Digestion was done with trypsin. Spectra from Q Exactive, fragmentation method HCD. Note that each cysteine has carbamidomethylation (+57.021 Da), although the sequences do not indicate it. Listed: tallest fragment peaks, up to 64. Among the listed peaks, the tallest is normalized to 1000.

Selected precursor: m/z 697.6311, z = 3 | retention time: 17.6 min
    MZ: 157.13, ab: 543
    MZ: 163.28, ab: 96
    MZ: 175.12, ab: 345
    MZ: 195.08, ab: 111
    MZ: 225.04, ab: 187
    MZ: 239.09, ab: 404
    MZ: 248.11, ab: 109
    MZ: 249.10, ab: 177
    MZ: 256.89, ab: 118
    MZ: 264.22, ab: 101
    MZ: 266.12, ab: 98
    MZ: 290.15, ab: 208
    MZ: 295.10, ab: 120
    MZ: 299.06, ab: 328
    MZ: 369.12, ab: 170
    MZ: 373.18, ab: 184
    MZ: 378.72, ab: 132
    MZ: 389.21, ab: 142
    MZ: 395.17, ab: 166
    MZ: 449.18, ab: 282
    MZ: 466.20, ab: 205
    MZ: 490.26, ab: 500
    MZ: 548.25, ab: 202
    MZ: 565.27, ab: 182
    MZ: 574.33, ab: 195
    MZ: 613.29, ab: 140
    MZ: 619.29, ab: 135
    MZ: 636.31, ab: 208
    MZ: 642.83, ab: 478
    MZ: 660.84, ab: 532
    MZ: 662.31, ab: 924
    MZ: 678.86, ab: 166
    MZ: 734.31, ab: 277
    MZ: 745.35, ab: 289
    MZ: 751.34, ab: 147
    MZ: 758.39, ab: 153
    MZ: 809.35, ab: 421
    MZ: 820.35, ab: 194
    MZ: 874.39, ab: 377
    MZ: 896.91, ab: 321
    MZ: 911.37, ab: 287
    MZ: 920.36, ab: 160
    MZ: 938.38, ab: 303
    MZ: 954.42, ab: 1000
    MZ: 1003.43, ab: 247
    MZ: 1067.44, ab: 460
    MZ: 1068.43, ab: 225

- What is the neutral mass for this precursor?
  The neutral mass is 2089.871 Da, from (m/z − 1.00728) × 3.

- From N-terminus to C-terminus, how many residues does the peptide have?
  Length: 18 residues.

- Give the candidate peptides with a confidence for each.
  QHEAVADCLEEM[+15.9949]GDTVDR
Match probability: 99%

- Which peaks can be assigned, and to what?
  * 175.12 = y1
* 248.11 = b2-H2O
* 249.10 = b2-NH3
* 266.12 = b2
* 290.15 = y2
* 373.18 = int. GDTV
* 389.21 = y3
* 395.17 = b3
* 449.18 = b4-NH3
* 466.20 = b4
* 490.26 = y4
* 548.25 = b5-NH3
* 565.27 = b5
* 619.29 = b6-NH3
* 636.31 = b6
* 662.31 = y6
* 734.31 = b7-NH3
* 745.35 = y7-CH4SO
* 751.34 = b7
* 809.35 = y7
* 874.39 = y8-CH4SO
* 911.37 = b8
* 938.38 = y8
* 1003.43 = y9-CH4SO
* 1067.44 = y9

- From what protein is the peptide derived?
  Pectinesterase inhibitor 7 (PMEI7, Q9SB37, Arabidopsis thaliana), residues 101 to 118; number of other genes with the same peptide: 2.